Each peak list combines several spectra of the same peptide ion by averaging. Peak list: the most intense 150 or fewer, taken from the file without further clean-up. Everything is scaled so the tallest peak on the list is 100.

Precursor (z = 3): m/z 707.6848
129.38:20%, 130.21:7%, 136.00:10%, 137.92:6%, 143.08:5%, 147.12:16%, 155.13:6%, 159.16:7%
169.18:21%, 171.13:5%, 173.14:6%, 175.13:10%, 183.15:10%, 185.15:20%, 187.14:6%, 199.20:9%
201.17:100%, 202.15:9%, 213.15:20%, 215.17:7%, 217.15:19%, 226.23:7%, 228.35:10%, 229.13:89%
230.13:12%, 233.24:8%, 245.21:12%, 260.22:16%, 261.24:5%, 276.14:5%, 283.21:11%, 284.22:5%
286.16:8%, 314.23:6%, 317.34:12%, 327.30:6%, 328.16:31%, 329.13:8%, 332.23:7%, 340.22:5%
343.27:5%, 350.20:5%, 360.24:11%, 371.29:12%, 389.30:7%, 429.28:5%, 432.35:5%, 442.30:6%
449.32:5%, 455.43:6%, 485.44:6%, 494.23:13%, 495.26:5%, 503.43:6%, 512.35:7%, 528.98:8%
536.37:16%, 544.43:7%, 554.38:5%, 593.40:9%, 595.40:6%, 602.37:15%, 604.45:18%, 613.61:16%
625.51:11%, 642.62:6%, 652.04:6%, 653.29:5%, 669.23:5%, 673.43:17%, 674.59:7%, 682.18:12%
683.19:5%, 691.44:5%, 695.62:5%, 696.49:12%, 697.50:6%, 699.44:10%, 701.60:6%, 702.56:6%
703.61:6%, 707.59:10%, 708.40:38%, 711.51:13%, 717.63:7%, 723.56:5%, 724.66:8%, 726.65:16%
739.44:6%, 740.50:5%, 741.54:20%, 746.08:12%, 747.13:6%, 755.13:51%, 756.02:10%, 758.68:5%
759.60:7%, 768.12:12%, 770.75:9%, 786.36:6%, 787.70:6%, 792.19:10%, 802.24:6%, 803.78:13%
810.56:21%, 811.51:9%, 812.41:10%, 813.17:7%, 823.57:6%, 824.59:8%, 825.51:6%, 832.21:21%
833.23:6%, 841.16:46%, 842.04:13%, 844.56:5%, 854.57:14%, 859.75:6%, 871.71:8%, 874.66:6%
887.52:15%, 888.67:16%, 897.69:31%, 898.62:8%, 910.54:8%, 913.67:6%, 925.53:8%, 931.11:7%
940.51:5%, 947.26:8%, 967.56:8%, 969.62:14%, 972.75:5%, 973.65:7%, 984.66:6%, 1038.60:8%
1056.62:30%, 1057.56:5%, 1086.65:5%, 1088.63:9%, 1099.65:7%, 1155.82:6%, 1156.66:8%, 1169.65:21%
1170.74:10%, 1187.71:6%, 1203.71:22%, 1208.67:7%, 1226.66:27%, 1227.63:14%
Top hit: DLVIGN[Deamidated]GPQGPFDHHFELK
Match confidence: more likely than not
Competing matches: DLVIGNGPQ[Deamidated]GPFDHHFELK (less likely)
Annotated peaks for the leading candidate: y_1 (147.12) | y_2 (260.22) | y_3 (389.30) | y_4 (536.37) | y_5 (673.43) | y_6 (810.56) | y_7 (925.53) | y_9 (1169.65) | y_10 (1226.66) | y_12 2+ (726.65) | y_13 2+ (755.13) | y_14 2+ (812.41) | y_15 2+ (841.16) | y_16 2+ (897.69) | b_2 (229.13) | b_3 (328.16) | y_3-H2O (371.29) | b_6-H2O (595.40) | a_2 (201.17) | y_5 isotope (674.59) | y_6 isotope (811.51) | y_9 isotope (1170.74) | y_10 isotope (1227.63)

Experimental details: The sample analysed here came from Zea mays. How were the ions fragmented? By HCD. MS2 resolution: low (0.5 m/z tolerance).